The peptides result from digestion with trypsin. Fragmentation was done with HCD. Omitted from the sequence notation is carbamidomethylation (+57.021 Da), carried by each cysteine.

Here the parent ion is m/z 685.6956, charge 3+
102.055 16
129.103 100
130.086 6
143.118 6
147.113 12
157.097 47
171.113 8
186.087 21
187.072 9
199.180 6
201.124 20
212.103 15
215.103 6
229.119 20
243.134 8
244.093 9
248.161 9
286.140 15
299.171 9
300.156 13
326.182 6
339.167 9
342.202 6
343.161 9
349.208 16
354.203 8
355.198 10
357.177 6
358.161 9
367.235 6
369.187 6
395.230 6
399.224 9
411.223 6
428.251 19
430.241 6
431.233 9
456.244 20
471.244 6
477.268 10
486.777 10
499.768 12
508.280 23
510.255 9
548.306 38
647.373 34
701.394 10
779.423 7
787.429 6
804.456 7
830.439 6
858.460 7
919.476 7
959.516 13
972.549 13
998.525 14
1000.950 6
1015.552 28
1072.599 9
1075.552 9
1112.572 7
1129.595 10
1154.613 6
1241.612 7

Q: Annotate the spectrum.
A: imm E 102.055, a2 129.103, y1-17 130.086, int GL-28 143.118, y1 147.113, b2 157.097, int GL 171.113, int EG 187.072, int VE-28 201.124, int NP 212.103, int VE 229.119, int IE 243.134, int EN 244.093, y2 248.161, b3 286.140, int VAQ 299.171, int EGL 300.156, int IEN-18 339.167, int LID 342.202, b4 343.161, y3 349.208, int IEN 357.177, int DIE 358.161, int PNR[+0.9840] 369.187, int VEGL 399.224, a5 428.251, b5 456.244, int IDIE 471.244, y4 477.268, y9-17^2 499.768, y9^2 508.280, y5 548.306, y6 647.373, b8-18 779.423, y7-17 787.429, y7 804.456, y9-17 998.525, y9 1015.552, y10-17 1112.572, y10 1129.595, y11-17 1241.612

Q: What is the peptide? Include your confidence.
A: GVEGLIDIENPNR[+0.9840]VAQTTK
Estimated probability: 95%

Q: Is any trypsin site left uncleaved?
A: No missed cleavages.